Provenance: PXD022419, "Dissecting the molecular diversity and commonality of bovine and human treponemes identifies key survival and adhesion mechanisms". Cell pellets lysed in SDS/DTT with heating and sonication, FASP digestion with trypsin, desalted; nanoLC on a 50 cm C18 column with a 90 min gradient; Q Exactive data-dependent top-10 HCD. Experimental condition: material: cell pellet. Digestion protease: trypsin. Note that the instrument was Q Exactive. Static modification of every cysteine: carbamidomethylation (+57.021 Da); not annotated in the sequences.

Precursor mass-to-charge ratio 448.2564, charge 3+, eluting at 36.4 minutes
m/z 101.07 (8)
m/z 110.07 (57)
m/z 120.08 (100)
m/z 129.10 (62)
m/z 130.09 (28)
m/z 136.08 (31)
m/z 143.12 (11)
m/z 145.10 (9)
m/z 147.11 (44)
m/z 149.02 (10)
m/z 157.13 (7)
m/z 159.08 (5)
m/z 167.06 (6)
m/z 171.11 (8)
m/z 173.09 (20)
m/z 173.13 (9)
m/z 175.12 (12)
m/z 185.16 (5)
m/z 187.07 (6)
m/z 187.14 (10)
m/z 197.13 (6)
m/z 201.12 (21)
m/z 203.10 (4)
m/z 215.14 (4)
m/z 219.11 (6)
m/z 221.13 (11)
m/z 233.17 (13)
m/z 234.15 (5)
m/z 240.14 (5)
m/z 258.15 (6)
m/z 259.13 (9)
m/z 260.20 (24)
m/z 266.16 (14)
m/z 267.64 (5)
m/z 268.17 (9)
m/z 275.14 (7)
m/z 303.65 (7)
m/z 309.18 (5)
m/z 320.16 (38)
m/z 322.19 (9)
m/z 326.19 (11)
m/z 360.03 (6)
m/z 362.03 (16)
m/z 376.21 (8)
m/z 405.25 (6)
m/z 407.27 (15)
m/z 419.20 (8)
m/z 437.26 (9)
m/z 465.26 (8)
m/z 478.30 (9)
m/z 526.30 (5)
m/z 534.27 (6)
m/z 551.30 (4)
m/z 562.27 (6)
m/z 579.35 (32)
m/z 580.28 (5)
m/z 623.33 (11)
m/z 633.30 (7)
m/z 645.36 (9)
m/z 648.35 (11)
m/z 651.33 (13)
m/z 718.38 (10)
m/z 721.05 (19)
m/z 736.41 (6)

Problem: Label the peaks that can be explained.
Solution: 147.11 y1 +K, 260.20 y2 +I, 407.27 y3 +F, 478.30 y4 +A, 579.35 y5 +T, 266.16 b2 +HK, 465.26 b4 +QA, 651.33 b6 +DA, 129.10 y1-H2O, 130.09 y1-NH3, 376.21 b3-H2O, 562.27 b5-H2O, 437.26 a4, 623.33 a6, 145.10 internal TA-CO, 159.08 internal AD-CO, 173.09 internal TA, 187.07 internal AD, 187.14 internal IT-CO, 197.13 internal IT-H2O, 215.14 internal IT, 219.11 internal AF, 320.16 internal TAF, 101.07 imm. Q, 110.07 imm. H, 120.08 imm. F

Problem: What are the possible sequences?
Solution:
1. HKQADAITAFIK, probability 99%

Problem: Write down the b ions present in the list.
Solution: b2, b4 and b6.

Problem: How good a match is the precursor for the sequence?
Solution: Calculation gives m/z 448.2541, hence an error of +5.1 ppm.